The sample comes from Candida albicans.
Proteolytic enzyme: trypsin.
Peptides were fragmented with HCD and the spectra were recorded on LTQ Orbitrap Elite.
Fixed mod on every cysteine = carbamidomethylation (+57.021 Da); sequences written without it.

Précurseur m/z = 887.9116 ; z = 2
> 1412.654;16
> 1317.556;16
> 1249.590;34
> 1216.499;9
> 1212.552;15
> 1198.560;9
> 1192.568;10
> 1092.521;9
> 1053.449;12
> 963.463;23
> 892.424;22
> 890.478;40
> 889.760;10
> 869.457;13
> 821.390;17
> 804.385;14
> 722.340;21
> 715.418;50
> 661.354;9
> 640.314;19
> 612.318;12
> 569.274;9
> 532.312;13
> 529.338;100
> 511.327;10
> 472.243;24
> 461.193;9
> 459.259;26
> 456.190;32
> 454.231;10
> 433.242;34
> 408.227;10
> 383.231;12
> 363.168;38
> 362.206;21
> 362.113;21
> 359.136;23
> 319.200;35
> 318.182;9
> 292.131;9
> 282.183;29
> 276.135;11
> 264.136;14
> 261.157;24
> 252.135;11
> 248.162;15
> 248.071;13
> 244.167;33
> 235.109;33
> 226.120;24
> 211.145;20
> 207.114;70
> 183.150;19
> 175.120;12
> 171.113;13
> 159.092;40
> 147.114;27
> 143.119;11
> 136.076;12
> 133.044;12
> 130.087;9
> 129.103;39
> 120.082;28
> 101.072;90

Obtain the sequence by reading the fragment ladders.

Since the precursor at m/z 887.9116 has charge 2+, its neutral mass is 1773.809 Da.

y ladder (C-terminus first), start = water + proton (19.018):
y1 147.114: +128.096 = K
y2 261.157: +114.043 = N
y3 362.206: +101.049 = T
y4 433.242: +71.036 = A
y5 532.312: +99.070 = V
y6 661.354: +129.042 = E
y7 821.390: +160.036 = C(+57.02)
y8 892.424: +71.034 = A
y9 963.463: +71.039 = A
y11 1192.568: +229.105 = tentatively Q + T, order unknown
y12 1249.590: +57.022 = G
y13 1412.654: +163.064 = Y
Gap between the last y ion and the whole peptide (MH+): 362.16 = an unassigned stretch

Take a proton (1.007) as the start and read the b series from the N-terminus:
b2 235.109: +234.102 = tentatively A + Y, or F + S, or H + P, order unknown
b3 363.168: +128.059 = Q

These steps get as far as [gap 234.102]QYG[gap 229.105]AACEVATNK, leaving the gaps open.

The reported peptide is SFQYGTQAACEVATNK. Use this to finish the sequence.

- SF: calculated 234.100, observed 234.102
- TQ: calculated 229.106, observed 229.105
Whole peptide: calculated 1773.799 Da, measured 1773.809.

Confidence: confident, 99%
Explained peaks:
Q immonium: 101.072
F immonium: 120.082
y1-H2O: 129.103
y1-NH3: 130.087
C(cam) immonium: 133.044
Y immonium: 136.076
y1: 147.114
a2: 207.114
b2: 235.109
y2: 261.157
y3: 362.206
b3: 363.168
y4: 433.242
y5: 532.312
y6: 661.354
y7: 821.390
y8: 892.424
y9: 963.463
y11: 1192.568
y12: 1249.590
y13: 1412.654